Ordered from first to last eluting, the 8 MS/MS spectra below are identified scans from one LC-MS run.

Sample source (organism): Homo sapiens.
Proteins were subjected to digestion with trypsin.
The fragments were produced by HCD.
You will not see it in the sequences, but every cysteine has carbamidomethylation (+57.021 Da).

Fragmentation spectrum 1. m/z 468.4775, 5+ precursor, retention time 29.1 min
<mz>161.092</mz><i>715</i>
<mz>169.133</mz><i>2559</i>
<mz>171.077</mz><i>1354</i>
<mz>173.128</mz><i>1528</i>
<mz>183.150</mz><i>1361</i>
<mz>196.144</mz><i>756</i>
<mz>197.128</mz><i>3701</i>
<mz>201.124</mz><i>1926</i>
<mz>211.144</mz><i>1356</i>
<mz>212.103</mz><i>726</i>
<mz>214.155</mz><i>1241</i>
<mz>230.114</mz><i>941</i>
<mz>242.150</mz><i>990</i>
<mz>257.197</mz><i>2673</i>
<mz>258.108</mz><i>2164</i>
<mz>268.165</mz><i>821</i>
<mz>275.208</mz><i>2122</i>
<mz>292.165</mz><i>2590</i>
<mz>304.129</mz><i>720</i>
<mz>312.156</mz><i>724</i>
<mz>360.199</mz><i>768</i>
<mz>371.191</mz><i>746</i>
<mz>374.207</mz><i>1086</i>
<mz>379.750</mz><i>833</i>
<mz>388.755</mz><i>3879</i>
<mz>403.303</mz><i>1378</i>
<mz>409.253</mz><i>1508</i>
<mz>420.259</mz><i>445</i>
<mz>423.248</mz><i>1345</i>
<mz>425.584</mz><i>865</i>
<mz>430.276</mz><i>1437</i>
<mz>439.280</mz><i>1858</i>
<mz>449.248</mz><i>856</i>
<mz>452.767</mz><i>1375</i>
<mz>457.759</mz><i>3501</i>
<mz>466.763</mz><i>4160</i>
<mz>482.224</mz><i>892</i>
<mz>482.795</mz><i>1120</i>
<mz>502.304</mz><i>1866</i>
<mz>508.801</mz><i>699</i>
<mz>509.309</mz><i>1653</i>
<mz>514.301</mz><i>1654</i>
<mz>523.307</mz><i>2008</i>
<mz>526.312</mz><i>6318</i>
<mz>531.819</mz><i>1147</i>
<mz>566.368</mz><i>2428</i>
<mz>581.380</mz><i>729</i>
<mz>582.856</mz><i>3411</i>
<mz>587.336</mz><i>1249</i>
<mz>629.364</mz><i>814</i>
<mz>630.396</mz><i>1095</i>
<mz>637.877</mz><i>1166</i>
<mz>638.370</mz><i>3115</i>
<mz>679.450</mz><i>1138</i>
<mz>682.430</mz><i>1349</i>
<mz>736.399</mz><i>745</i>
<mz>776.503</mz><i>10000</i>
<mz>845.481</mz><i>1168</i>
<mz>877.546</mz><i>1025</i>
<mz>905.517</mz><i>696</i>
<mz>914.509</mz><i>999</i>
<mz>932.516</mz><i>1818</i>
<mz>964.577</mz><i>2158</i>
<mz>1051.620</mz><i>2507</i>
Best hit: KKPVAGTYSLQISSTPLYKKK at M+1, probability 90%
PTMs: none
Calculated monoisotopic mass: 2336.3468 Da
Explained intensity: 82%
Cleavages seen: 15 of 20
Organism: Homo sapiens
Peak assignments: {"169.133": "internal PV-CO", "173.128": "internal SL-CO", "183.150": "internal PL-CO", "197.128": "internal PV", "201.124": "internal SL", "211.144": "internal PL", "212.103": "internal AGT-H2O", "214.155": "internal LQ-CO", "230.114": "internal AGT", "242.150": "internal LQ", "257.197": "b2", "268.165": "internal PVA", "275.208": "y2", "292.165": "internal YK", "374.207": "internal PLY", "388.755": "y6++", "403.303": "y3", "420.259": "internal YKK", "423.248": "b8++", "430.276": "y7-H2O++", "439.280": "y7++", "457.759": "b9-H2O++", "466.763": "b9++", "482.795": "y8++", "502.304": "internal PLYK", "514.301": "b10-H2O++", "523.307": "b10++", "526.312": "y9++", "566.368": "y4", "581.380": "b6", "582.856": "y10++", "587.336": "b11++", "630.396": "internal PLYKK", "637.877": "y11-H2O++", "638.370": "y11-NH3++", "679.450": "y5", "682.430": "b7", "776.503": "y6", "845.481": "b8", "877.546": "y7", "914.509": "b9-H2O", "932.516": "b9", "964.577": "y8", "1051.620": "y9"}

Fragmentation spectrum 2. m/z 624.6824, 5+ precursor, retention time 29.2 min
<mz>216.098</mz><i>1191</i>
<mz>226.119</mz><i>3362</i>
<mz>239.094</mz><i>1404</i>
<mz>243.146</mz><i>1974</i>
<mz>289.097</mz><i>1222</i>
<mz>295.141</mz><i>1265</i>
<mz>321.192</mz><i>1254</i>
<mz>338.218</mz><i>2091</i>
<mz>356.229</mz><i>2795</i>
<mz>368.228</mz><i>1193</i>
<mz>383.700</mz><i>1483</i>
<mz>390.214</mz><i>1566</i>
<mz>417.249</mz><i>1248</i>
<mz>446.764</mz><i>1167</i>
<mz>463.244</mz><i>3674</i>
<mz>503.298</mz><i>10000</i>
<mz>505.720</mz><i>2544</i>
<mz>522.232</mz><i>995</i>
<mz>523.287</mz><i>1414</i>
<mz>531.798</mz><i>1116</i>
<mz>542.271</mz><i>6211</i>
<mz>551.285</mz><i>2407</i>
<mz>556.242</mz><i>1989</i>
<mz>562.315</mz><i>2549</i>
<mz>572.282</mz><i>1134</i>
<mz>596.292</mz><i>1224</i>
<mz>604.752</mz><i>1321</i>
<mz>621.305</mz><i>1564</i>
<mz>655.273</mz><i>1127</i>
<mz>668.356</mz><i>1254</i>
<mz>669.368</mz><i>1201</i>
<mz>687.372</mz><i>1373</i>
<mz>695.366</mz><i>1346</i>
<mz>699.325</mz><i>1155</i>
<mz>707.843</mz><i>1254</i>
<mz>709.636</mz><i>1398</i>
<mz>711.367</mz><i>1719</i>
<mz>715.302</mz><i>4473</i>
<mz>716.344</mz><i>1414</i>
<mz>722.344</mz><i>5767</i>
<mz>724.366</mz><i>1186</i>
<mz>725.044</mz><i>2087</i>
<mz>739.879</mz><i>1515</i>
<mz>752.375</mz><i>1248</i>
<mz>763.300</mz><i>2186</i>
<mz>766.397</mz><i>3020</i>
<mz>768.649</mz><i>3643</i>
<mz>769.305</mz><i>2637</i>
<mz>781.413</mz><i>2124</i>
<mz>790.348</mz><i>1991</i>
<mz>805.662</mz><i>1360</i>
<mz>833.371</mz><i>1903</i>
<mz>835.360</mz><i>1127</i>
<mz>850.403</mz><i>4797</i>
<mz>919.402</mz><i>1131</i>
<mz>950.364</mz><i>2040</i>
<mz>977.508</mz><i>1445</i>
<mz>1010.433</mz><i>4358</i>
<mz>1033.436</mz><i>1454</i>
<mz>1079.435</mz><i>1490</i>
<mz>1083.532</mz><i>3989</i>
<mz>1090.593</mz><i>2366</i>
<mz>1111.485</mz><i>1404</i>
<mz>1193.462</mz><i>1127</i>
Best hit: NKLFPSQCGANREFDENTCQCVCKR at M+1, probability 90%
PTMs: only the fixed ones
Calculated monoisotopic mass: 3117.3637 Da
Explained intensity: 46%
Cleavages seen: 11 of 24
Organism: Homo sapiens
Peak assignments: {"216.098": "internal SQ", "226.119": "b2-NH3", "243.146": "b2", "289.097": "internal QC", "338.218": "b3-H2O", "356.229": "b3", "463.244": "y3", "503.298": "b4", "505.720": "y7++", "556.242": "y8++", "562.315": "y4", "604.752": "y9-NH3++", "669.368": "b6-H2O", "715.302": "y17+++", "722.344": "y5", "768.649": "y18+++", "833.371": "y6-NH3", "850.403": "y6", "1010.433": "y7", "1111.485": "y8"}

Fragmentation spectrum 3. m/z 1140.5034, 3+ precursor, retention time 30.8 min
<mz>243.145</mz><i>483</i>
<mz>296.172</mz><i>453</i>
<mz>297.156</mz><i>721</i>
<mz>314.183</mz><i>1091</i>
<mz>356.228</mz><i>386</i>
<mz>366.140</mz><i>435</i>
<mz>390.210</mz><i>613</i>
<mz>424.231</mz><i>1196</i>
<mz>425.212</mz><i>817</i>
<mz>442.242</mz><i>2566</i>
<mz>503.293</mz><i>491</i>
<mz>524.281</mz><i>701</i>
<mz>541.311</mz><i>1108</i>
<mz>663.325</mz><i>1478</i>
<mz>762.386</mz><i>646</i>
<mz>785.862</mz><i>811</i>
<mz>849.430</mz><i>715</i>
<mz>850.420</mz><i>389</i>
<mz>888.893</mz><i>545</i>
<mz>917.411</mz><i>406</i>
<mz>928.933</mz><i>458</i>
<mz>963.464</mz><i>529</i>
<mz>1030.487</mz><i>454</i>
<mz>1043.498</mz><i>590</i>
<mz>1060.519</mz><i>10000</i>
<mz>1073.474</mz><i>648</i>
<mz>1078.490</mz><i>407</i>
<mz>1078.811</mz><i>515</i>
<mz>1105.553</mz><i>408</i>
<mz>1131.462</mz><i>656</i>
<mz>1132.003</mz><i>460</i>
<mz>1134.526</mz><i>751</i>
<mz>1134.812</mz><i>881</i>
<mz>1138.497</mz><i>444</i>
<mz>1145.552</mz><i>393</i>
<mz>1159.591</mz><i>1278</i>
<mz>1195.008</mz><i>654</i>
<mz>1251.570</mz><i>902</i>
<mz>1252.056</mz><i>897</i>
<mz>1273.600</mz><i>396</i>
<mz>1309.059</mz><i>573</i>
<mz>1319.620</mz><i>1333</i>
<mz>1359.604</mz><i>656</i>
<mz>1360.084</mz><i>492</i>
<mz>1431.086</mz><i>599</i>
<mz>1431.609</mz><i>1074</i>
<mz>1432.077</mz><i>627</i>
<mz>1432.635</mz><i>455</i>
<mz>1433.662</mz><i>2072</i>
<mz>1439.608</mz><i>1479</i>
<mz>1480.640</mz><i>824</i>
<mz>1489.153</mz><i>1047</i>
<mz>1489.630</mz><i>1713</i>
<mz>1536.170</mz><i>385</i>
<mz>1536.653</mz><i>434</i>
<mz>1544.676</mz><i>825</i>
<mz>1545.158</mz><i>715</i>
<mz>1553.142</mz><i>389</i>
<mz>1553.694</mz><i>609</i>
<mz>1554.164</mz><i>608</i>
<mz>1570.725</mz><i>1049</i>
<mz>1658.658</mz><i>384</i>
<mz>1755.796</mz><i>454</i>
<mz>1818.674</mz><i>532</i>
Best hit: ANKQVCTDINECETGQHNCVPNSVCINTR at M+1, probability 90%
PTMs: only the fixed ones
Calculated monoisotopic mass: 3417.4918 Da
Explained intensity: 74%
Cleavages seen: 21 of 28
Organism: Homo sapiens
Peak assignments: {"243.145": "y4-H2O++", "296.172": "b3-H2O", "297.156": "b3-NH3", "314.183": "b3", "356.228": "internal KQV", "390.210": "y3", "424.231": "b4-H2O", "425.212": "y7++", "442.242": "b4", "503.293": "y4", "524.281": "b5-NH3", "541.311": "b5", "663.325": "y5", "762.386": "y6", "785.862": "y13++", "849.430": "y7", "917.411": "b8", "928.933": "y16++", "963.464": "y8", "1030.487": "b9", "1043.498": "y9-NH3", "1060.519": "y9", "1073.474": "y18++", "1159.591": "y10", "1195.008": "y20++", "1251.570": "y21++", "1273.600": "b11", "1309.059": "y22++", "1319.620": "y11", "1359.604": "y23++", "1431.086": "y24-NH3++", "1433.662": "y12", "1439.608": "y24++", "1480.640": "y25-NH3++", "1489.153": "y25++", "1544.676": "b13-H2O", "1553.142": "y26++", "1553.694": "y13-NH3", "1570.725": "y13", "1755.796": "y15"}

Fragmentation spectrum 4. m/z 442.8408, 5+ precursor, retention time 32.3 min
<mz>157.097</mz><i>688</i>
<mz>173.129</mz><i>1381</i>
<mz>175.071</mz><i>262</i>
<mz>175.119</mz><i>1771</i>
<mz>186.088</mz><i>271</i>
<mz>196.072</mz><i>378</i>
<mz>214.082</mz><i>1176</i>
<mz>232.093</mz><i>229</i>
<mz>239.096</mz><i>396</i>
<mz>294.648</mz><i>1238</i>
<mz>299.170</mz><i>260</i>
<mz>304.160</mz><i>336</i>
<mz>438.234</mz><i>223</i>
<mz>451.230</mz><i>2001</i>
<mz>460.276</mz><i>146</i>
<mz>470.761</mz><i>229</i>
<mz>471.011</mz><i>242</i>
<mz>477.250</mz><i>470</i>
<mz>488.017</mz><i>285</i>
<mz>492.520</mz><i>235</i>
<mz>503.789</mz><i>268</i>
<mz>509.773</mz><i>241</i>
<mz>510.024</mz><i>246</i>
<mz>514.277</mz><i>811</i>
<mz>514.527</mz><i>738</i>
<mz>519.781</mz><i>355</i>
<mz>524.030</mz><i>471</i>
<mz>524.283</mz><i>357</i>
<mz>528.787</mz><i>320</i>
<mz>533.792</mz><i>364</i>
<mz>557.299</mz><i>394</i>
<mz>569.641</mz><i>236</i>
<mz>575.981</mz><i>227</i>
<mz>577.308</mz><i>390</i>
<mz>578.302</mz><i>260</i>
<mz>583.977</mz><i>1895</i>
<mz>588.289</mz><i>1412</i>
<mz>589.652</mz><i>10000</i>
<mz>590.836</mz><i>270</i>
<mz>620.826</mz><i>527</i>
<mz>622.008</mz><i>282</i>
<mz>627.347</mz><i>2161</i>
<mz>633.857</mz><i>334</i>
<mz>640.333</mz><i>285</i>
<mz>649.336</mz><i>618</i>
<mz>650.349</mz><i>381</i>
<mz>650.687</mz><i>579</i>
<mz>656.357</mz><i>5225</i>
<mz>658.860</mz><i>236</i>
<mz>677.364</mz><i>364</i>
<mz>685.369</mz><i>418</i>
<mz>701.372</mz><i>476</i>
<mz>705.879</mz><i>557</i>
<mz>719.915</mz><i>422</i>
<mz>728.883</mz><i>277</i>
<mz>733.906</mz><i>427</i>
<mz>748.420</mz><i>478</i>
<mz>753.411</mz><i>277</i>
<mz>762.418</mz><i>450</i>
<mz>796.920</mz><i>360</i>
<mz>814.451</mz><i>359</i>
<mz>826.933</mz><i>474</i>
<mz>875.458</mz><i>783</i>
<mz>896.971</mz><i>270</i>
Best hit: VGSSLPGRATARNELLHFER, probability 99%
PTMs: none
Calculated monoisotopic mass: 2209.1716 Da
Explained intensity: 61%
Cleavages seen: 12 of 19
Organism: Homo sapiens
Peak assignments: {"157.097": "b2", "175.071": "internal SS", "175.119": "y1", "214.082": "internal GSS-H2O", "232.093": "internal GSS", "294.648": "y4++", "304.160": "y2", "451.230": "y3", "557.299": "y14+++", "588.289": "y4", "589.652": "y15+++", "627.347": "y16+++", "656.357": "y17+++", "685.369": "y18+++", "701.372": "y5", "728.883": "y12++", "814.451": "y6", "826.933": "y14-NH3++", "875.458": "y15-NH3++"}

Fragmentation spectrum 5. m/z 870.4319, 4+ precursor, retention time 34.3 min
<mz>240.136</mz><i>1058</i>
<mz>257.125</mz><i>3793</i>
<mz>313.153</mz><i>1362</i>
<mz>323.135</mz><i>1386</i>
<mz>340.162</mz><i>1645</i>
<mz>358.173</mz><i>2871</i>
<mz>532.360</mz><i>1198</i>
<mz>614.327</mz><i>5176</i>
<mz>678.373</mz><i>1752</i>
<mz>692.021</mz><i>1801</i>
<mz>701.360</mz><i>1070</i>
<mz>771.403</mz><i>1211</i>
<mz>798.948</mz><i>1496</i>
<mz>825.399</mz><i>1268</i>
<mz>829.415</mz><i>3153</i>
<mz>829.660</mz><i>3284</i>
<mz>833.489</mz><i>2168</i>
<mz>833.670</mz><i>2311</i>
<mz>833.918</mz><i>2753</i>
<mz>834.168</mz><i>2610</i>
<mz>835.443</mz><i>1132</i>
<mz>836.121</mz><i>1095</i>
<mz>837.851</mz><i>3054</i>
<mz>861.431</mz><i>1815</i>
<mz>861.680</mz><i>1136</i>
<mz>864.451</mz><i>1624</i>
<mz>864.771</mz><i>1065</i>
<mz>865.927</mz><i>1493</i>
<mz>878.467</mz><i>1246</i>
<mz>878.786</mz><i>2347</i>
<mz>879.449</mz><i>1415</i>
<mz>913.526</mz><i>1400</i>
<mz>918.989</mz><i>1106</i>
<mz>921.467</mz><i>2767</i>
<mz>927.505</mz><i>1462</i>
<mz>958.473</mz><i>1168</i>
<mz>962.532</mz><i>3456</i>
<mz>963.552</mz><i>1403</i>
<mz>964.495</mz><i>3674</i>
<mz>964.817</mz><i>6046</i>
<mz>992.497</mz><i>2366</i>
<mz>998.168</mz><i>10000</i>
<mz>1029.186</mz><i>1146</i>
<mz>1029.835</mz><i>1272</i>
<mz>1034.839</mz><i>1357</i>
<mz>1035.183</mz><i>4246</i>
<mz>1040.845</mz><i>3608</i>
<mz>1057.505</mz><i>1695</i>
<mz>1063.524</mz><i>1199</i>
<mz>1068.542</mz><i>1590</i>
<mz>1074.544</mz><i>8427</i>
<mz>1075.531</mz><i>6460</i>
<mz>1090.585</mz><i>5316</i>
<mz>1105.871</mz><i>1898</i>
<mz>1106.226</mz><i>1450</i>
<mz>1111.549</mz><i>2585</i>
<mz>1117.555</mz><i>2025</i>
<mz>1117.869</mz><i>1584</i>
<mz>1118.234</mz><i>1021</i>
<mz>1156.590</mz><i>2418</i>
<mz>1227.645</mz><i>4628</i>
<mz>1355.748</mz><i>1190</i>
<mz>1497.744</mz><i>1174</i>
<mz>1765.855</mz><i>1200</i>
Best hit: GAQTQTEEEMTRYVQELQKHQETAEKTKR at M+1, probability 90%
PTMs: none
Calculated monoisotopic mass: 3476.6954 Da
Explained intensity: 45%
Cleavages seen: 15 of 28
Organism: Homo sapiens
Peak assignments: {"257.125": "b3", "340.162": "b4-H2O", "358.173": "b4", "532.360": "y4", "614.327": "y10++", "678.373": "y11++", "798.948": "y13++", "833.489": "y7", "835.443": "y20+++", "865.927": "precursor-NH3++++", "878.467": "y21+++", "918.989": "y15-NH3++", "921.467": "y22+++", "927.505": "y15++", "962.532": "y8", "964.495": "y23+++", "998.168": "y24+++", "1040.845": "y25+++", "1074.544": "y26+++", "1090.585": "y9", "1227.645": "y10", "1355.748": "y11"}

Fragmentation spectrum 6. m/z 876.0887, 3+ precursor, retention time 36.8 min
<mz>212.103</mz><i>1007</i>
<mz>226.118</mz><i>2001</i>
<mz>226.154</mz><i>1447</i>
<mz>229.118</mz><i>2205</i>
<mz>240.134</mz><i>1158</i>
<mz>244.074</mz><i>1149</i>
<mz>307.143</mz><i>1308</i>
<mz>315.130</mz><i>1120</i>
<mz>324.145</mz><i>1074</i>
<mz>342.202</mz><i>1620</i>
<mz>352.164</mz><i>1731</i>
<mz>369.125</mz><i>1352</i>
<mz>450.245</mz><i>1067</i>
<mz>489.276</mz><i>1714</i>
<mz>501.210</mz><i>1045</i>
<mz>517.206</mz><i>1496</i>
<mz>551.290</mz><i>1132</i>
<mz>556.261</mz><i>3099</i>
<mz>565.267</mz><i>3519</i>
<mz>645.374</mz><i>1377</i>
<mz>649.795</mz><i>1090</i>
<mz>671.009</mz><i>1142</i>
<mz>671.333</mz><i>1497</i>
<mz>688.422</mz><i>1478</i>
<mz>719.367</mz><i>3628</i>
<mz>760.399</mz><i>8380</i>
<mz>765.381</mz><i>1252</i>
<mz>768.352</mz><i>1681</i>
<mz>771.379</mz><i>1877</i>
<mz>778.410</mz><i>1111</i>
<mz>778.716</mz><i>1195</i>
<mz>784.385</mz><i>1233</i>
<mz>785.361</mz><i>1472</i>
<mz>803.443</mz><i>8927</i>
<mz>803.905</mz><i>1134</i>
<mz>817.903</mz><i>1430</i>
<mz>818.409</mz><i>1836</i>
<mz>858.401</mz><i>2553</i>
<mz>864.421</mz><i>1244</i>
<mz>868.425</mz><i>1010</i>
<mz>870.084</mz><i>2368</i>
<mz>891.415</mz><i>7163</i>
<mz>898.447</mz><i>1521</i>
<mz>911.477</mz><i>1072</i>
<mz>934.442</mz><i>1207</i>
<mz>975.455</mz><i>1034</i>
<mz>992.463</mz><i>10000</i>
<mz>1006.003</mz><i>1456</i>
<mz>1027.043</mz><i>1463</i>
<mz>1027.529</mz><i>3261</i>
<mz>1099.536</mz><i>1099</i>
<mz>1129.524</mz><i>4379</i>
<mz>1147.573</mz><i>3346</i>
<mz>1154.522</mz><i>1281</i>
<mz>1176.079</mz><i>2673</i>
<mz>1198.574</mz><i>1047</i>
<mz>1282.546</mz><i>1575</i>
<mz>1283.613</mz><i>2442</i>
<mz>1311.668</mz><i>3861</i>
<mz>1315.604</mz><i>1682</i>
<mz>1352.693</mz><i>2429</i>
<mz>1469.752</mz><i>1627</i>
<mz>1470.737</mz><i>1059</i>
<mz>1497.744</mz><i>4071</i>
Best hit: SSTGPGEQLRNALWHTGDTESQVR, probability 90%
PTMs: none
Calculated monoisotopic mass: 2625.2532 Da
Explained intensity: 47%
Cleavages seen: 10 of 23
Organism: Homo sapiens
Peak assignments: {"212.103": "internal GPG", "315.130": "b4-H2O", "324.145": "internal WH", "489.276": "y4", "556.261": "y10-H2O++", "565.267": "y10++", "649.795": "y11-NH3++", "719.367": "y6", "784.385": "y21+++", "817.903": "b15++", "818.409": "b15++ 13C", "868.425": "b16++", "870.084": "precursor-H2O+++", "891.415": "y8", "992.463": "y9", "1006.003": "y17++", "1129.524": "y10", "1147.573": "y20++", "1176.079": "y21++", "1198.574": "b12", "1311.668": "b13", "1315.604": "y11", "1469.752": "a14", "1497.744": "b14"}

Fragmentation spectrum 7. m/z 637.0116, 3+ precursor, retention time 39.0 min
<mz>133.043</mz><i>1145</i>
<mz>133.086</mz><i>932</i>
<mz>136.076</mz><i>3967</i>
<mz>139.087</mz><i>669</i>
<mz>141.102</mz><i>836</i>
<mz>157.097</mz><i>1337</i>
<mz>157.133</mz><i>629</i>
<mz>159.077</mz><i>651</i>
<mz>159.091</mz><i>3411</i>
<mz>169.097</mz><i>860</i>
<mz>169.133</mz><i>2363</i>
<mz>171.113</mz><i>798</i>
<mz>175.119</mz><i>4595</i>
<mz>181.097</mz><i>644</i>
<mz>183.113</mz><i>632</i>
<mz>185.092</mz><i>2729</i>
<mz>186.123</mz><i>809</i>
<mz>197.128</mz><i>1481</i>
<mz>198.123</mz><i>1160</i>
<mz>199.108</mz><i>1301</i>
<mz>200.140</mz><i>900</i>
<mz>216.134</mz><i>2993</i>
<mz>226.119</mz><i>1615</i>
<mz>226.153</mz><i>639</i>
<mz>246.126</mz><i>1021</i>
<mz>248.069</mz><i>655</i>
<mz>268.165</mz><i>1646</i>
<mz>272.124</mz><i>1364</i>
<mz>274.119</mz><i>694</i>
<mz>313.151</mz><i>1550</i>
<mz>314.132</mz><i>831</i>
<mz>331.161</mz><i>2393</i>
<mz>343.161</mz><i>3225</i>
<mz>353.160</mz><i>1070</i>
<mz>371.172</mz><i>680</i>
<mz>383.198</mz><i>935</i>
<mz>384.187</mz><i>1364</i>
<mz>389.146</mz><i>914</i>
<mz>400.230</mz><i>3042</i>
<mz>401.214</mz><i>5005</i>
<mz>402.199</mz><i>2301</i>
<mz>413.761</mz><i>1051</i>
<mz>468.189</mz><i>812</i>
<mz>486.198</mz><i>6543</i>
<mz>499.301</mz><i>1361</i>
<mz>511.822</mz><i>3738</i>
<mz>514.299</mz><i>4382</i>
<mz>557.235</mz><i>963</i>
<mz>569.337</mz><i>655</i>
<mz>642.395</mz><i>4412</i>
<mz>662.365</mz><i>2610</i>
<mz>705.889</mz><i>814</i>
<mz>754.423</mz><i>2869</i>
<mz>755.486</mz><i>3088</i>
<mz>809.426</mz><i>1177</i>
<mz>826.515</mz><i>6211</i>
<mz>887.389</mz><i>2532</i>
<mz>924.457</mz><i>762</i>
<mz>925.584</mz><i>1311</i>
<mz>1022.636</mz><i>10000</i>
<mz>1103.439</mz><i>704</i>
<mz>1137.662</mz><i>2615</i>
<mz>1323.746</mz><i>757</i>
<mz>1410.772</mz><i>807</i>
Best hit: SKDAPSWDPVALKLPER, probability 99%
PTMs: none
Calculated monoisotopic mass: 1908.0105 Da
Explained intensity: 73%
Cleavages seen: 13 of 16
Organism: Homo sapiens
Peak assignments: {"141.102": "internal AP-CO", "157.097": "internal PS-CO", "159.091": "immonium W", "169.097": "internal AP", "169.133": "internal PV-CO", "171.113": "internal VA", "175.119": "y1", "185.092": "internal PS", "197.128": "internal PV", "198.123": "b2-H2O", "199.108": "b2-NH3", "216.134": "b2", "246.126": "internal SW-CO", "268.165": "internal PVA", "274.119": "internal SW", "313.151": "b3-H2O", "314.132": "b3-NH3", "331.161": "b3", "353.160": "internal PSW-H2O", "371.172": "internal PSW", "384.187": "b4-H2O", "389.146": "internal SWD", "401.214": "y3", "402.199": "b4", "413.761": "y7++", "486.198": "internal PSWD", "511.822": "y9++", "514.299": "y4", "569.337": "y10++", "642.395": "y5", "705.889": "y12++", "754.423": "y13++", "826.515": "y7", "887.389": "b8", "925.584": "y8", "1022.636": "y9", "1137.662": "y10", "1323.746": "y11", "1410.772": "y12"}
Likely interfering peptide: SCQKSYSFDFYVPQR, charge 3, m/z 637.96; its peaks: b2 248.069, y3 400.230, y4 499.301, y5 662.365, y6 809.426, y7 924.457, b9 1103.439

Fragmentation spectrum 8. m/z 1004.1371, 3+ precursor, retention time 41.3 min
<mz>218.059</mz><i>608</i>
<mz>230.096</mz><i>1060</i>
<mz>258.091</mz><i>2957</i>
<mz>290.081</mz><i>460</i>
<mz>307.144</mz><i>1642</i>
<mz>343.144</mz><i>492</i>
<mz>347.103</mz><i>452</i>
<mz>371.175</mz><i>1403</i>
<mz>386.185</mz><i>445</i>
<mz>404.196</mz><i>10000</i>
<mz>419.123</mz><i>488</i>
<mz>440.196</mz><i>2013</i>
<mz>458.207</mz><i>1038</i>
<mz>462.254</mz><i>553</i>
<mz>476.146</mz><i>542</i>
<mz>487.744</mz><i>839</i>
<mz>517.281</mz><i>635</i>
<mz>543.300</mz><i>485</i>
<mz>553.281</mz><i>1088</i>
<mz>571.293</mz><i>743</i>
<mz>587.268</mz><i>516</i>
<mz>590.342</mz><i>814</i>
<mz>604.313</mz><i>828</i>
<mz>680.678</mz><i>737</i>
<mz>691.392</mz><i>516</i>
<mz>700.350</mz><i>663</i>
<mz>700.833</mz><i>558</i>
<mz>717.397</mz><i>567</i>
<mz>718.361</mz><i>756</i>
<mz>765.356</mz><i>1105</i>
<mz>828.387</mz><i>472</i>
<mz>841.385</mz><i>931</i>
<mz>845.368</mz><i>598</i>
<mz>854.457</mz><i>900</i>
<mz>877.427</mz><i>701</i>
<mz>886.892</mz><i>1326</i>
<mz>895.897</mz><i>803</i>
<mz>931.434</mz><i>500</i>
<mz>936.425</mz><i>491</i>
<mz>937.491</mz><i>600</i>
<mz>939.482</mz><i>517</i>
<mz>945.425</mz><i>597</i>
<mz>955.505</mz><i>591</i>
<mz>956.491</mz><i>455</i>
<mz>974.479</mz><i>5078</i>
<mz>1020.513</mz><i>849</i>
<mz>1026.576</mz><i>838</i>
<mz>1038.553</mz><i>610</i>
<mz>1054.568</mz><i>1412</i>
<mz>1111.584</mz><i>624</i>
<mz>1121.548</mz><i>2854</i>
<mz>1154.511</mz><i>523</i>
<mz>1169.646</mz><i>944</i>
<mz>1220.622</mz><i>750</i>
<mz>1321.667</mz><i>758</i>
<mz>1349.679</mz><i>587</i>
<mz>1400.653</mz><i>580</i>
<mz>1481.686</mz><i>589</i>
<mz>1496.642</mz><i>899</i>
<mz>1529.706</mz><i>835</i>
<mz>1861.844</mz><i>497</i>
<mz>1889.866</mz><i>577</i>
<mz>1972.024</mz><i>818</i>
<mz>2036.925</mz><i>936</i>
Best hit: RGFTKTYTVGCEECTVFPCLSIPCK, probability 99%
PTMs: only the fixed ones
Calculated monoisotopic mass: 3009.3857 Da
Explained intensity: 76%
Cleavages seen: 18 of 24
Organism: Homo sapiens
Peak assignments: {"218.059": "internal GC", "230.096": "internal PC-CO", "258.091": "internal PC", "290.081": "internal CE", "307.144": "y2", "347.103": "internal GCE", "371.175": "internal PCL", "386.185": "y3-H2O", "404.196": "y3", "419.123": "internal CEE", "458.207": "internal PCLS", "476.146": "internal GCEE", "487.744": "y8++", "517.281": "y4", "571.293": "internal PCLSI", "590.342": "b5", "604.313": "y5", "691.392": "b6", "700.833": "b12++", "717.397": "y6", "765.356": "b13++", "845.368": "b14++", "854.457": "b7", "877.427": "y7", "886.892": "b15-H2O++", "895.897": "b15++", "936.425": "b16-H2O++", "937.491": "b8-H2O", "945.425": "b16++", "955.505": "b8", "974.479": "y8", "1026.576": "a9", "1054.568": "b9", "1111.584": "b10", "1121.548": "y9", "1220.622": "y10", "1321.667": "y11", "1400.653": "b12", "1481.686": "y12", "1529.706": "b13", "1889.866": "b16", "2036.925": "b17"}